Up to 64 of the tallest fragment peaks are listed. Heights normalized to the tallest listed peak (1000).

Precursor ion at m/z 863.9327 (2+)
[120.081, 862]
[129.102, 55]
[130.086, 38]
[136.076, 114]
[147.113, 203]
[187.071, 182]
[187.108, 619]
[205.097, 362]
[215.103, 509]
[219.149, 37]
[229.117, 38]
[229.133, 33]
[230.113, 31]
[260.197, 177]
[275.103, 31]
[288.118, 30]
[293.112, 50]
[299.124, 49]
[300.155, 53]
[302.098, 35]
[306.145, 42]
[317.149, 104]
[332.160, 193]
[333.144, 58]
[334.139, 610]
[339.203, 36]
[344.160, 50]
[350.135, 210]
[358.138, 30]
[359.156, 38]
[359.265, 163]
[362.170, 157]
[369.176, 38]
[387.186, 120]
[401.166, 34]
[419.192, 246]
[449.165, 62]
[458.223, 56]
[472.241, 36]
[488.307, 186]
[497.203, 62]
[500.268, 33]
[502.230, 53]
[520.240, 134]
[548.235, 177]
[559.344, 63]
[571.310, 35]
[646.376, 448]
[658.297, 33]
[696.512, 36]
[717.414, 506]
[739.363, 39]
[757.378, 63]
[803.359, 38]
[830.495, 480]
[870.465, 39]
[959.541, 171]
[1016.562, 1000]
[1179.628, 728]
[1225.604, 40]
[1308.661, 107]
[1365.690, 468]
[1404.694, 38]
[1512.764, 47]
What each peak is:
120.081 → immonium F
129.102 → y1-H2O
130.086 → y1-NH3
136.076 → immonium Y
147.113 → y1
187.071 → internal-GE
187.108 → a2
205.097 → internal-FG
215.103 → b2
229.117 → internal-EV
230.113 → internal-ASA
260.197 → y2
275.103 → internal-EY-H2O
288.118 → internal-SAE
293.112 → internal-EY
300.155 → internal-GEL
334.139 → internal-FGE
344.160 → b3-H2O
350.135 → internal-GEY
359.156 → internal-ASAE
359.265 → y3
362.170 → b3
387.186 → internal-SAEV
419.192 → b4
488.307 → y4
497.203 → internal-FGEY
500.268 → y10-NH3++
520.240 → a5
548.235 → b5
559.344 → y5
646.376 → y6
717.414 → y7
830.495 → y8
959.541 → y9
1016.562 → y10
1179.628 → y11
1308.661 → y12
1365.690 → y13
1512.764 → y14
Possible sequences:
1. DVFGEYGELASAEVIK (secure)
Modifications: none
Molecular formula: C78H119N17O27
Theoretical neutral mass: 1725.8461 Da
Error: +2.7 ppm
Share of listed intensity explained: 88%
Backbone bonds with an ion: 14 of 15
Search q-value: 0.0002
Source protein: RNA-binding protein (THSYN_23525, A0A2K8UDF2)
Residues the ladder does not order: D1-V2

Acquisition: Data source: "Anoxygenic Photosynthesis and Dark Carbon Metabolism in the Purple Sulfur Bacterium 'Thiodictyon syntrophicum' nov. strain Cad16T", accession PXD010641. The sample derives from Candidatus Thiodictyon syntrophicum str. Cad16. The sample: strain: Cad16T; genome: GCA_002813775.1; material: cells from in situ dialysis bag culture; medium: autotrophic Pfennig's medium II; setting: Lake Cadagno chemocline, in situ. The enzyme used for digestion was trypsin. Recorded with HCD fragmentation (instrument: Q Exactive).